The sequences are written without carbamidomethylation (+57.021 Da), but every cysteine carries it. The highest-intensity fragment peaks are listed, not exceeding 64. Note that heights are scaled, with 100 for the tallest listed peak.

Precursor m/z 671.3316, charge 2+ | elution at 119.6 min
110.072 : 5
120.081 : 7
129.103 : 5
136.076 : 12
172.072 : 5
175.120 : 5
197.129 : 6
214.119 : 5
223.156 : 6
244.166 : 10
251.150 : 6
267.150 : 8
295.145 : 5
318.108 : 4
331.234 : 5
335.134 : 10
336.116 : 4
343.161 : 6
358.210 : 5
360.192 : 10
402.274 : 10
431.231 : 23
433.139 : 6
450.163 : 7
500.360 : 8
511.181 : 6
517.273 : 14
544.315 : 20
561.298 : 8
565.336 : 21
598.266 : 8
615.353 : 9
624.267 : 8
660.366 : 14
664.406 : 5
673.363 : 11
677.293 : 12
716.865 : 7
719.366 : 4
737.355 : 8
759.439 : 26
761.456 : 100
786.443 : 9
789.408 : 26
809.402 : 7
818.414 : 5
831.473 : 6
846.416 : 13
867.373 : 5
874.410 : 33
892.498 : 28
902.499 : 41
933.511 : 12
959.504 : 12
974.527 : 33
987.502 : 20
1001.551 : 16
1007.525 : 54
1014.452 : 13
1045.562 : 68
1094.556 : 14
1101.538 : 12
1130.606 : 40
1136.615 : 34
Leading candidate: NGYDMPVYALAK
P(correct): 99%
Mods: none | Theoretical neutral mass: 1340.6435 Da | Matched intensity: 35% | Backbone bonds with an ion: 8 of 11 | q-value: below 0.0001 | From protein: Proteasome subunit alpha type 6, putative (BN1205_102380, B9PPF2) | Order taken from the database: N1-G2, L10-K12
Peak assignments: 129.103 [y(1)-H2O] | 136.076 [immonium Y] | 172.072 [b(2)] | 318.108 [b(3)-NH3] | 331.234 [y(3)] | 335.134 [b(3)] | 360.192 [internal PVY] | 402.274 [y(4)] | 431.231 [internal PVYA] | 433.139 [b(4)-NH3] | 450.163 [b(4)] | 544.315 [internal PVYAL] | 565.336 [y(5)] | 615.353 [internal PVYALA] | 664.406 [y(6)] | 761.456 [y(7)] | 892.498 [y(8)] | 1007.525 [y(9)]
Probably mixed in: FFASQSGDLVLR (2+), giving 175.120 [y(1)] | 295.145 [b(2)] | 500.360 [y(4)] | 759.439 [y(7)] | 974.527 [y(9)] | 1045.562 [y(10)]

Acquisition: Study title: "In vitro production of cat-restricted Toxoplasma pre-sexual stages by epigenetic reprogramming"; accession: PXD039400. Organisms in this study: Homo sapiens and Toxoplasma gondii RH. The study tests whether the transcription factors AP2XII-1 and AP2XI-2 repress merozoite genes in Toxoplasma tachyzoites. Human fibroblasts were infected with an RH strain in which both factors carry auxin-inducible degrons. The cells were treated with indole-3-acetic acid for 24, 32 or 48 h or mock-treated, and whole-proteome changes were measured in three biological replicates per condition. Sample conditions: strain: RH AP2XII-1 mAID / AP2XI-2 mAID; material: infected human foreskin fibroblast cells; genotype: AP2XII-1 and AP2XI-2 conditional double knockdown (auxin-inducible degron); treatment: indole-3-acetic acid (AP2 depletion); time: 48 h; medium: DMEM with 10% fetal bovine serum. The enzyme used for digestion was trypsin. Note that the instrument was Q Exactive HF.